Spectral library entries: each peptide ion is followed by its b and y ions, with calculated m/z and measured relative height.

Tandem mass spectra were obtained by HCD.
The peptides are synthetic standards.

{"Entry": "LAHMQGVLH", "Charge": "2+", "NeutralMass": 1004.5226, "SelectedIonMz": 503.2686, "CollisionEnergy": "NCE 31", "m_z": [156.077,185.128,269.161,322.187,368.229,411.208,425.251,446.727,453.228,553.309,581.286,638.308,684.350,737.376,821.409,850.460,892.446], "abundance": [100,2,24,22,1,49,7,13,4,2,3,7,17,14,5,6,1], "assignment": ["y1","b2","y2","b3","y3","y7²⁺","y4","y8²⁺","b4","y5","b5","b6","y6","b7","y7","b8","y8"]}

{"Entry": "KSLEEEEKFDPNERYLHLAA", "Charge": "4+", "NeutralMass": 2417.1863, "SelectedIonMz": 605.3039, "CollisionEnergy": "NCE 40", "m_z": [161.092,216.134,274.176,329.218,411.235,422.245,458.261,560.780,577.944,587.304,592.315,618.293,632.299,669.993,715.680,716.346,843.484,845.389,947.945,973.484,1004.487,1183.622,1235.579], "abundance": [100,25,15,15,20,12,21,15,17,40,31,36,50,22,13,46,8,55,22,21,24,54,17], "assignment": ["y2","b2","y3","b3","y4","y7²⁺","b4","b9²⁺","b14³⁺","b5","y10²⁺","b10²⁺","b15³⁺","b16³⁺","b17³⁺","b6","y7","b7","b15²⁺","b8","b16²⁺","y10","b10"]}

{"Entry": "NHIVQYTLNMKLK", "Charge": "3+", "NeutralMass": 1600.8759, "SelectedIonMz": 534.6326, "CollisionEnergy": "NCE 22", "m_z": [147.113,252.109,296.664,373.733,424.257,428.719,464.262,519.332,592.320,619.352,633.375,675.894,728.392,746.459,755.383,847.507,1010.570], "abundance": [17,44,14,17,21,84,21,20,92,21,100,95,22,95,47,58,18], "assignment": ["y1","b2","b5²⁺","y6²⁺","y7²⁺","b7²⁺","b4","y4","b5","y10²⁺","y5","y11²⁺","b12²⁺","y6","b6","y7","y8"]}

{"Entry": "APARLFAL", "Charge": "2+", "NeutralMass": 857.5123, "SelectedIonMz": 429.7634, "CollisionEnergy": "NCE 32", "m_z": [132.102,169.097,203.139,240.134,255.163,328.698,394.245,396.235,509.319,619.393,656.388,690.430,727.425,787.482], "abundance": [70,14,32,2,2,33,46,17,17,13,100,99,44,58], "assignment": ["y1","b2","y2","b3","b5²⁺","b6²⁺","y7²⁺","b4","b5","y5","b6","y6","b7","y7"]}

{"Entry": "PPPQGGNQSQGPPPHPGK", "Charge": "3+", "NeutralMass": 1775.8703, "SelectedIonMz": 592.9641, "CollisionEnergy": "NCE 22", "m_z": [147.113,195.113,301.187,365.206,393.716,420.224,457.746,501.262,535.299,632.352,648.310,679.334,729.404,738.853,776.369,786.426,791.890,815.890,840.416,863.401,914.484,991.459,1001.516,1048.481], "abundance": [2,10,49,66,48,11,13,20,10,26,11,4,66,88,25,100,60,4,11,20,16,18,9,19], "assignment": ["y1","b2","y3","y7²⁺","y8²⁺","b4","y9²⁺","y10²⁺","y5","y6","b7","y14²⁺","y7","b15²⁺","b8","y8","y16²⁺","b17²⁺","y17²⁺","b9","y9","b10","y10","b11"]}

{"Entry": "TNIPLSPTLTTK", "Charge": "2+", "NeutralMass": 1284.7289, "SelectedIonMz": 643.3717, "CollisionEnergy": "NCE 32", "m_z": [147.113,216.098,248.160,329.182,330.700,349.208,426.235,462.292,479.284,535.826,563.340,660.393,747.425,860.509,957.562,1070.646], "abundance": [1,100,1,7,1,2,1,2,12,2,1,14,14,7,65,3], "assignment": ["y1","b2","y2","b3","y6²⁺","y3","b4","y4","y9²⁺","y10²⁺","y5","y6","y7","y8","y9","y10"]}

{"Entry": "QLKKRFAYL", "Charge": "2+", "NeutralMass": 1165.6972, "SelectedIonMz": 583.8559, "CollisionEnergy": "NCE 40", "m_z": [132.102,295.165,463.285,669.372,797.467,925.562,1038.646], "abundance": [14,27,27,35,57,100,14], "assignment": ["y1","y2","y7²⁺","y5","y6","y7","y8"]}

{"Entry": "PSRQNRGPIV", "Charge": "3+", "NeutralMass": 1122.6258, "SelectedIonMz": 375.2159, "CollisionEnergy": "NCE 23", "m_z": [118.086,231.170,341.193,398.712,447.239,470.278,503.781,513.794,541.346], "abundance": [20,1,1,30,8,1,100,24,1], "assignment": ["y1","y2","b3","b7²⁺","b8²⁺","y8²⁺","b9²⁺","y9²⁺","y5"]}

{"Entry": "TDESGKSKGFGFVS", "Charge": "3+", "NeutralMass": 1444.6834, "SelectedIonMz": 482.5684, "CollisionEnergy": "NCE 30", "m_z": [106.050,205.118,217.082,346.124,433.157,445.714,519.249,547.759,550.790,613.298,615.312,618.273,621.293,670.828,672.825,833.400,1037.490,1094.511,1241.580], "abundance": [69,14,100,22,7,1,2,4,2,3,4,2,18,3,5,2,2,2,3], "assignment": ["y1","y2","b2","b3","b4","b9²⁺","b10²⁺","b11²⁺","y11²⁺","y6","y12²⁺","b6","b12²⁺","b13²⁺","y13²⁺","b8","b10","b11","b12"]}

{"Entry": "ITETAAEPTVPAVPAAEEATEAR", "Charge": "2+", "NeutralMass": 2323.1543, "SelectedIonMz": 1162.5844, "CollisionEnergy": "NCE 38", "m_z": [175.119,215.139,246.156,344.182,375.199,445.229,476.246,516.266,547.283,587.304,676.326,716.346,805.369,876.406,947.443,1044.496,1143.564,1214.601,1311.654,1410.722,1511.770,1608.823,1737.865,1808.902], "abundance": [14,13,28,5,4,5,4,5,20,6,16,2,3,5,3,47,6,3,100,7,5,59,3,3], "assignment": ["y1","b2","y2","b3","y3","b4","y4","b5","y5","b6","y6","b7","y7","y8","y9","y10","y11","y12","y13","y14","y15","y16","y17","y18"]}

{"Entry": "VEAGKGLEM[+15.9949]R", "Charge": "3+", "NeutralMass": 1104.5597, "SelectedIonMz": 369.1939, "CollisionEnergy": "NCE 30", "m_z": [175.119,229.118,300.155,322.154,375.202,403.713,439.232,451.197,503.753,564.281,621.302,749.397,806.419], "abundance": [16,27,2,20,24,35,48,18,21,12,100,7,10], "assignment": ["y1","b2","b3","y2","y6²⁺","y7²⁺","y8²⁺","y3","y9²⁺","y4","y5","y6","y7"]}

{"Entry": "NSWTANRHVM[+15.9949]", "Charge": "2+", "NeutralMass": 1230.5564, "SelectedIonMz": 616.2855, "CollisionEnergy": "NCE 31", "m_z": [166.053,202.082,265.122,372.185,388.162,402.181,422.708,484.228,489.209,515.748,533.763,558.282,559.264,672.325,743.362,830.390,844.409,967.449,1030.489,1066.518], "abundance": [21,33,30,1,32,10,11,54,6,56,35,9,36,26,54,16,100,41,28,7], "assignment": ["y1","b2","y2","y6²⁺","b3","y3","y7²⁺","b8²⁺","b4","y8²⁺","b9²⁺","y4","y9²⁺","y5","y6","b7","y7","b8","y8","b9"]}

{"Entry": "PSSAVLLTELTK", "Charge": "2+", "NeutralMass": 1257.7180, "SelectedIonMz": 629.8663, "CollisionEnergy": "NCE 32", "m_z": [147.113,185.092,248.160,272.124,343.161,361.245,442.230,490.287,555.314,581.340,591.335,668.398,704.419,769.445,817.503,898.488,916.571,987.608,1011.572,1074.641,1161.672], "abundance": [9,49,22,22,58,17,32,15,17,1,46,6,56,2,100,4,54,27,2,71,74], "assignment": ["y1","b2","y2","b3","b4","y3","b5","y4","b6","y11²⁺","y5","b7","y6","b8","y7","b9","y8","y9","b10","y10","y11"]}

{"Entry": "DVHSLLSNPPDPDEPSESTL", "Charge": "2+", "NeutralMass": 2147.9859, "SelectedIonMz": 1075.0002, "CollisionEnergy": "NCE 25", "m_z": [233.150,320.182,352.162,439.194,449.224,552.278,633.309,665.362,752.394,758.849,762.352,850.892,866.437,915.413,958.929,963.489,974.431,1009.453,1060.542,1089.458,1175.569,1186.511,1283.564,1387.649,1397.607,1484.639,1516.691], "abundance": [9,7,10,12,4,25,100,50,26,3,10,1,96,7,8,14,56,6,2,3,36,8,78,3,4,2,14], "assignment": ["y2","y3","b3","b4","y4","b5","y6","b6","b7","b14²⁺","y7","b16²⁺","b8","b17²⁺","b18²⁺","b9","y9","b19²⁺","b10","y10","b11","y11","y12","b13","y13","y14","b14"]}